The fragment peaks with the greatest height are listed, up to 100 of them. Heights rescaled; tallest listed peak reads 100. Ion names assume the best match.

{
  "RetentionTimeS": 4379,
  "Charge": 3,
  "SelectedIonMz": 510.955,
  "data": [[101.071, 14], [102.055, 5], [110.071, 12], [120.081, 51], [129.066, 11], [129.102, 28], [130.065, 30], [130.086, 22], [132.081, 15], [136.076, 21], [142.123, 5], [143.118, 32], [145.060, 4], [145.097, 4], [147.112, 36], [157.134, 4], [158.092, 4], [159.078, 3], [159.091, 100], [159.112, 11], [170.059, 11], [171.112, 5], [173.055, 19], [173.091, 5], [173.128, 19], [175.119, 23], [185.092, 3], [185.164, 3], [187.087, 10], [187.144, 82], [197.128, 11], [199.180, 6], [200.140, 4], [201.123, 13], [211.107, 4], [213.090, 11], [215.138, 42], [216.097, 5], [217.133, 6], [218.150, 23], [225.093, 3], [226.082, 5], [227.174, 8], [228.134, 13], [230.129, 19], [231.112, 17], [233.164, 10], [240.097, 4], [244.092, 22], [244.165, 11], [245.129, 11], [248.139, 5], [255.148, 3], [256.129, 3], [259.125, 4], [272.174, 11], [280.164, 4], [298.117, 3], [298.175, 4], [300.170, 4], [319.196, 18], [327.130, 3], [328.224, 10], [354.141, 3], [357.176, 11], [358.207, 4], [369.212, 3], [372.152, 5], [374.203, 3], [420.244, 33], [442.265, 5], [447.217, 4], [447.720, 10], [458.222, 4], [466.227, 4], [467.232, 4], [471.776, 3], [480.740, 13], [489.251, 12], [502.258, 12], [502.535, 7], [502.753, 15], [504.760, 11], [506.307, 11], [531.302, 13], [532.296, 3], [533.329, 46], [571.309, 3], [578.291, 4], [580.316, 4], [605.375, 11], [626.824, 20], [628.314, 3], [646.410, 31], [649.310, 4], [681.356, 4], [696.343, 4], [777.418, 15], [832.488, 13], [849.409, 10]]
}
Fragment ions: {"147.112": "y(1) +K", "218.150": "y(2) +A", "319.196": "y(3) +T", "420.244": "y(4) +T", "533.329": "y(5) +L", "646.410": "y(6) +L", "832.488": "y(7) +W", "215.138": "b(2) +TL", "328.224": "b(3) +I", "442.265": "b(4) +N", "571.309": "b(5) +E", "129.102": "y(1)-H2O", "130.086": "y(1)-NH3", "200.140": "y(2)-H2O", "201.123": "y(2)-NH3", "471.776": "y(8)-H2O++", "197.128": "b(2)-H2O", "681.356": "b(6)-H2O", "187.144": "a(2)", "354.141": "int NEQ-H2O", "357.176": "int INE", "372.152": "int NEQ", "101.071": "immonium Q", "102.055": "immonium E", "159.091": "immonium W"}
Best match: TLINEQWLLTTAK
Match probability: 99%
PTMs: none
Elemental formula: C70H115N17O21
Calculated mass: 1529.8453 Da
Explained intensity: 44%
Backbone bonds with an ion: 11 of 12
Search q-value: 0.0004
Measured neutral mass: 1529.843 Da
Peptide ends: one end was not made by the enzyme
Residues whose order the peaks leave open: T1-L2

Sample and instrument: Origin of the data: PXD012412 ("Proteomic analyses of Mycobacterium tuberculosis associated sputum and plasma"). Species listed for the study: Mycobacterium tuberculosis and Homo sapiens. Recorded for this sample: extract: FASP tryptic digest. Digestion was done with trypsin. Measured on Q Exactive (HCD).